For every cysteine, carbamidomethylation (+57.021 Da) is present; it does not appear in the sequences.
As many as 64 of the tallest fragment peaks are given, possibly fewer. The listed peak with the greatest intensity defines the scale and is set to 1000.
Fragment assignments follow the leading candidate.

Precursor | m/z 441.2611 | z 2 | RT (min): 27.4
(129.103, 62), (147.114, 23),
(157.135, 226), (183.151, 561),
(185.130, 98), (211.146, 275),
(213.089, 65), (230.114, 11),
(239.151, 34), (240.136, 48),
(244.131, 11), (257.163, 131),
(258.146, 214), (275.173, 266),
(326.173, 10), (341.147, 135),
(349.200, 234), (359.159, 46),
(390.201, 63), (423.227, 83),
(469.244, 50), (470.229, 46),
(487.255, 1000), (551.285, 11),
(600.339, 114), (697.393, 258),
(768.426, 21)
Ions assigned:
147.114 → y(1)
275.173 → y(2)
390.201 → y(3)
487.255 → y(4)
244.131 → y(4)++
600.339 → y(5)
697.393 → y(6)
349.200 → y(6)++
768.426 → y(7)
185.130 → b(2)
129.103 → y(1)-H2O
257.163 → y(2)-H2O
258.146 → y(2)-NH3
469.244 → y(4)-H2O
470.229 → y(4)-NH3
157.135 → a(2)
183.151 → PL-CO internal
211.146 → PL internal
213.089 → PD internal
326.173 → LPD internal
341.147 → PDQ internal
423.227 → PLPD internal
551.285 → PLPDQ internal
Peptide: LAPLPDQK (prob. 99%)
Modifications: none
Calculated mass: 880.5018 Da
Precursor mass error: +6.6 ppm
Explained intensity: 97%
Protein's organism: Homo sapiens
Order not shown by the fragments: none

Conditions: Species: Homo sapiens. Spectra were acquired by HCD fragmentation.